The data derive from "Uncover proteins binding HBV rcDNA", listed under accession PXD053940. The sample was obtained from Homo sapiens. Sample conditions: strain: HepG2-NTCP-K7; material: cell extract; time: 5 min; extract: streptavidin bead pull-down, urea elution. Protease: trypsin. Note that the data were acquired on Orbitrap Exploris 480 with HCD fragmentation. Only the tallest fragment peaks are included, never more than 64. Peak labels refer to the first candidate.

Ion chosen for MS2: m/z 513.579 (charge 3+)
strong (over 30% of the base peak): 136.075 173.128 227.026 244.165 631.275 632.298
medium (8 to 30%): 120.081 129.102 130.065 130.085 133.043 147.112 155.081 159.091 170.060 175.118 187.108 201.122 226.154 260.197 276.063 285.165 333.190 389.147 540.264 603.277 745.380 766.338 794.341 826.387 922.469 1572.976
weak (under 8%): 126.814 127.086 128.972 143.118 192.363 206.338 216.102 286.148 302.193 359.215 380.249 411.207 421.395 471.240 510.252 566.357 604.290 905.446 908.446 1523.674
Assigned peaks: 147.112 is y1 +K, 244.165 is y2 +P, 632.298 is y5 +C(+57.02)DL, 745.380 is y6 +L, 908.446 is y7 +Y, 285.165 is b2 +RQ, 471.240 is b3 +W, 631.275 is b4 +C(+57.02), 794.341 is b5 +Y, 129.102 is y1-H2O, 130.085 is y1-NH3, 226.154 is y2-H2O, 603.277 is a4, 766.338 is a5, 276.063 is internal C(+57.02)D, 389.147 is internal LC(+57.02)D, 133.043 is immonium C(cam), 136.075 is immonium Y, 159.091 is immonium W
Candidate sequences:
* RQWC(+57.02)YLC(+57.02)DLPK (0.99)
Mods: carbamidomethylation on C4 and carbamidomethylation on C7; Chemical formula: C68H103N19O18S2; Backbone bonds with an ion: 7 of 10; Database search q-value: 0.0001; Neutral mass: 1537.715 Da; Stretches of unproven order: R1-Q2, C7-L9